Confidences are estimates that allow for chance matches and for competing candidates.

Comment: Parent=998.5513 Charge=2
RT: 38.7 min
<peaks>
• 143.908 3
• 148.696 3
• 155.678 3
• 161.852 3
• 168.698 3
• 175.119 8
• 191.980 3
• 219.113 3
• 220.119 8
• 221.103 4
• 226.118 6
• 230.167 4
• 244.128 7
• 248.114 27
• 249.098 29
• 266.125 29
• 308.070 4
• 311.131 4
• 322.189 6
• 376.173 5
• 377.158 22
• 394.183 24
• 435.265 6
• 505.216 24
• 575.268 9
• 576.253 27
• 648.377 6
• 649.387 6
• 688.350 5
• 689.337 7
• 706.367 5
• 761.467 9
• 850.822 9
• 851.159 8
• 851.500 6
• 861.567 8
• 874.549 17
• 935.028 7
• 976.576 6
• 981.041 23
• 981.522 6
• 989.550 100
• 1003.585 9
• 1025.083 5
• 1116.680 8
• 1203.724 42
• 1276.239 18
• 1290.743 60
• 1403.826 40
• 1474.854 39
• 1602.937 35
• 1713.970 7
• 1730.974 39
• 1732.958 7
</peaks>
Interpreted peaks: 175.119 -> y1 | 322.189 -> y2 | 435.265 -> y3 | 648.377 -> y5 | 761.467 -> y6 | 874.549 -> y7 | 1003.585 -> y8 | 1116.680 -> y9 | 1203.724 -> y10 | 1290.743 -> y11 | 1403.826 -> y12 | 1474.854 -> y13 | 1602.937 -> y14 | 1730.974 -> y15 | 266.125 -> b2 | 394.183 -> b3 | 706.367 -> b6 | 1713.970 -> y15-NH3 | 248.114 -> b2-H2O | 249.098 -> b2-NH3 | 376.173 -> b3-H2O | 377.158 -> b3-NH3 | 505.216 -> b4-NH3 | 575.268 -> b5-H2O | 576.253 -> b5-NH3 | 688.350 -> b6-H2O | 689.337 -> b6-NH3 | 989.550 -> prec-H2O++
Top candidate: QHQQALSSLELLNVLFR
Estimated confidence: 0.99
Formula: C89H146N26O26 | Theoretical neutral mass: 1995.0902 Da | Precursor error: -1.1 ppm | Matched intensity: 79% | Backbone bonds with an ion: 14 of 16 | From protein: Myb-binding protein 1A (MYBBP1A, Q9BQG0) | Position in protein: 1078-1094 | Observed mass: 1995.088 Da | Order taken from the database: Q1-H2, N13-V14

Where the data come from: In terms of species, the sample is from Homo sapiens. Sample details: run type: fraction series; strain: Hep3B; material: cells; health: hepatocellular carcinoma; method: Q Exactive, data-dependent LC-MS/MS; fraction: fraction 21. Acquired with HCD fragmentation.